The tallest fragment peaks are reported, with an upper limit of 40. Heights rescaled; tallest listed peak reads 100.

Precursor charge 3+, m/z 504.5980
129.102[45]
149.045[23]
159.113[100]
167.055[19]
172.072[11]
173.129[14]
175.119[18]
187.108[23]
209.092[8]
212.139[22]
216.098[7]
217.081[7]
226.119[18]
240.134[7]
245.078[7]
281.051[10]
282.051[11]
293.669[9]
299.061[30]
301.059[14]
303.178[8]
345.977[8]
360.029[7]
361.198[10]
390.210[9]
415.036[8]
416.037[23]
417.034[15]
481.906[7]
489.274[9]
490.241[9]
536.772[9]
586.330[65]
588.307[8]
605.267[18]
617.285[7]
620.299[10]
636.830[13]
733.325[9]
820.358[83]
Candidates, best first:
1) GS(-18.01)ISIDENKPVTNR, probability 0.35
2) something else, probability 0.65
Peaks accounted for:
175.12,y1
390.21,y3
489.27,y4
586.33,y5
293.67,y5(2+)
536.77,y9(2+)
636.83,y11(2+)
240.13,b3
212.14,a3

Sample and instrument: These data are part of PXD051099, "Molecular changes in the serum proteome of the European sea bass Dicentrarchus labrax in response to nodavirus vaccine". Sample species: Dicentrarchus labrax. Serum proteins run briefly into SDS-PAGE, excised as a single band, trypsin digested; peptides separated by reverse-phase nanoLC (Vanquish Neo) and analysed label-free on an Orbitrap Exploris 480. Sample conditions: material: blood serum. The peptides come from proteins digested with trypsin. Acquisition was done on Orbitrap Exploris 480.